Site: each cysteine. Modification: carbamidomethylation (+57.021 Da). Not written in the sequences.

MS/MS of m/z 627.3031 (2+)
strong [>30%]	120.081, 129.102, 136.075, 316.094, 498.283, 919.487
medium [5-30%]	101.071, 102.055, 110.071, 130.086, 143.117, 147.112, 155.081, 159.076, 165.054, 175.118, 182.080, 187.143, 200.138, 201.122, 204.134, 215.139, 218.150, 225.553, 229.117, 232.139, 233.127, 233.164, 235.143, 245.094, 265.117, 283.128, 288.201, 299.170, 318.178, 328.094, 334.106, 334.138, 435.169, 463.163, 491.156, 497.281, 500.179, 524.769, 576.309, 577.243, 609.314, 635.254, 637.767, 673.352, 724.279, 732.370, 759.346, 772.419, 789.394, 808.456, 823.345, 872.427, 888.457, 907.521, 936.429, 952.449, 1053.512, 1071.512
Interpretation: LGFIVM(ox)EDEGK (strong)
Mods: oxidation on M6
Monoisotopic mass: 1252.6009 Da
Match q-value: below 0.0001
Order taken from the database: L1-F3, E7-E9
Matched peaks: 120.081 -> immonium F | 129.102 -> y1-H2O | 823.345 -> y7 | 318.178 -> b3 | 759.346 -> y7-CH4SO | 147.112 -> y1 | 130.086 -> y1-NH3 | 102.055 -> immonium E | 936.429 -> y8 | 724.279 -> y6 | 204.134 -> y2 | 143.117 -> a2 | 872.427 -> y8-CH4SO | 577.243 -> y5

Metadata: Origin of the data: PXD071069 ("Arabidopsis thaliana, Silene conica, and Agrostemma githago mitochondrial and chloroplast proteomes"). Conditions of this sample: organism: Arabidopsis thaliana; strain: Col-0; material: purified chloroplasts from rosette leaves; time: about 9 weeks after sowing; medium: potting mix, short day (10 h light); extract: PreOmics iST lysis, S-trap tryptic digest. Protease used: trypsin. Peptides were fragmented with HCD and the spectra were recorded on Q Exactive HF.